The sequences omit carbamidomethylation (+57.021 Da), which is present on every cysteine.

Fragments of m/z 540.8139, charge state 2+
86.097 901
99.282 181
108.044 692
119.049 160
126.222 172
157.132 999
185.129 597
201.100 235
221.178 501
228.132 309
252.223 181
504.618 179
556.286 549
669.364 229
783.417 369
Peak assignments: 157.132: a2 | 86.097: immonium L/I | 185.129: b2 | 556.286: y4 | 783.417: y6 | 228.132: int(LN) | 669.364: y5
Proposed peptide: ALLNLFSFR
Confidence in the match: 99%
Modified residues: none
Calculated mass: 1079.6128 Da
Intensity explained: 63%
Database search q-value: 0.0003
Protein's organism: Streptococcus pneumoniae
Observed mass: 1079.613 Da
Order not shown by the fragments: A1-L2, F6-R9

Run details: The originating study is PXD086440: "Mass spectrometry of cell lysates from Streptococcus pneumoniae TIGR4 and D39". Species in the dataset: Streptococcus pneumoniae TIGR4 and Streptococcus pneumoniae D39. Recorded for this sample: strain: TIGR4; genotype: wild type; material: cell lysate; extract: size-exclusion fractions 4-5, >10 kDa, SDS-PAGE band. Proteolytic enzyme: trypsin. The experiment used Q Exactive HF as its mass spectrometer.